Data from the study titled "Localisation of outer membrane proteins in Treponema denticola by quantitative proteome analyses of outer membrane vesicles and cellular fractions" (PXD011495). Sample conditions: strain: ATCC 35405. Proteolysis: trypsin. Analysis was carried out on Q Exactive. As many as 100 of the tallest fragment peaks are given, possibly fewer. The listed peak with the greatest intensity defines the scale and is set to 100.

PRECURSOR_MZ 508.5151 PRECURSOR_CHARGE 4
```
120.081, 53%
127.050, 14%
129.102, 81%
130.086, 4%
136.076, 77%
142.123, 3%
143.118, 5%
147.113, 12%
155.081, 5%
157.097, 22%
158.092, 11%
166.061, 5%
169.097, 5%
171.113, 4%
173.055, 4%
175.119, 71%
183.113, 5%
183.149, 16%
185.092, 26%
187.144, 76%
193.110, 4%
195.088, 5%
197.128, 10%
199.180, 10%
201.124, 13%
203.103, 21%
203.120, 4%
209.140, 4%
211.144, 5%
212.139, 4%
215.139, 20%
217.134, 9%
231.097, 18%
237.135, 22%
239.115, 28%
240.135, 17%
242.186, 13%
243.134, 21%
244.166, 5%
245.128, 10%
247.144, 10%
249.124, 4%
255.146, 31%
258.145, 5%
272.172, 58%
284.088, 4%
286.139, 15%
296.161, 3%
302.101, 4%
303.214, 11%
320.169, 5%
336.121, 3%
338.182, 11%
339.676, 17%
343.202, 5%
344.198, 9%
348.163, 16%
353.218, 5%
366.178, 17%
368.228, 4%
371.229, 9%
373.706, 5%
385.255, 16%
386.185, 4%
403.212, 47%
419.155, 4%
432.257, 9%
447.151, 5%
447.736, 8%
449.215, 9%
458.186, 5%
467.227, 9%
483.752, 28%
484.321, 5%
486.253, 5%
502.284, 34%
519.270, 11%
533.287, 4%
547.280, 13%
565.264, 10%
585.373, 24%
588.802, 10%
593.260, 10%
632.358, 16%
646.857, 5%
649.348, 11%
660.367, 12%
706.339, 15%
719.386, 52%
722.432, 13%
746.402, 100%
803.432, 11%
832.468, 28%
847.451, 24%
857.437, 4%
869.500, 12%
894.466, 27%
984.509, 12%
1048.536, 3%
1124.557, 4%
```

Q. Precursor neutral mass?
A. 2030.031 Da, which is the difference m/z − 1.00728 multiplied by 4.

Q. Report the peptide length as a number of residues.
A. It contains 17 residues.

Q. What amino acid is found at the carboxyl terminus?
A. R (arginine).

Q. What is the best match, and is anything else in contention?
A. {"IKEDGYLEVHTPFVMPR": "99%"}

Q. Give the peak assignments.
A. 746.402 (y6) | 136.076 (imm Y) | 175.119 (y1) | 272.172 (y2) | 120.081 (imm F) | 403.212 (y3) | 502.284 (y4) | 255.146 (y2-NH3) | 483.752 (y8-H2O++) | 847.451 (y7) | 243.134 (y4-NH3++) | 366.178 (int(EVH)) | 706.339 (b6) | 242.186 (b2) | 984.509 (y8) | 158.092 (y1-NH3) | 649.348 (y5) | 338.182 (int(VHT)) | 344.198 (int(PFV)) | 467.227 (int(EVHT)) | 371.229 (b3) | 320.169 (int(VHT-H2O)) | 486.253 (b4) | 353.218 (b3-H2O) | 373.706 (y6++) | 386.185 (y3-NH3) | 533.287 (y9-H2O++) | 284.088 (int(EDG-H2O)) | 302.101 (int(EDG)) | 336.121 (int(DGY))
Looks chimeric with: TLQALEFHTVPLR [z=3] - 215.139 (b2) | 385.255 (y3) | 484.321 (y4) | 585.373 (y5) | 722.432 (y6) | 803.432 (b7) | 869.500 (y7)